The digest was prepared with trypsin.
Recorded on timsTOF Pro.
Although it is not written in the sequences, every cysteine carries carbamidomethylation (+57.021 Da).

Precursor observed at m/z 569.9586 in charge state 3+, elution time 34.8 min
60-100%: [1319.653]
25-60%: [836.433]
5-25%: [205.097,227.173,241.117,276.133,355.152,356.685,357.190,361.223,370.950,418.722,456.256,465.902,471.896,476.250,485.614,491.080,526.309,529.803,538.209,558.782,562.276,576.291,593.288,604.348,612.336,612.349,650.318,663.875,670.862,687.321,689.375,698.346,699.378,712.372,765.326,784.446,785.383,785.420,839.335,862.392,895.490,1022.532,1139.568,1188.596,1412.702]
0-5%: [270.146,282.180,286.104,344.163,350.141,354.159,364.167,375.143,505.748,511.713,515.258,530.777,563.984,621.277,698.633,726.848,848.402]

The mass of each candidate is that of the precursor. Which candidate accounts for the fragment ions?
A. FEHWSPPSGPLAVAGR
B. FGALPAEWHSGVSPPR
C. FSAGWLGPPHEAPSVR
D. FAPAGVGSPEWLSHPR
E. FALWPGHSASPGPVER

B. The number of matched b and y ions is 0 for A, 10 for B, 1 for C, 0 for D and 1 for E.

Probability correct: 99%
Marked peaks: b(2) (205.097), b(3) (276.133), internal-ALP (282.180), y(8)^2+ (418.722), y(4) (456.256), y(10)^2+ (576.291), y(6) (612.349), internal-PAEWH (621.277), y(7) (699.378), y(8) (836.433), y(9) (1022.532), y(12) (1319.653)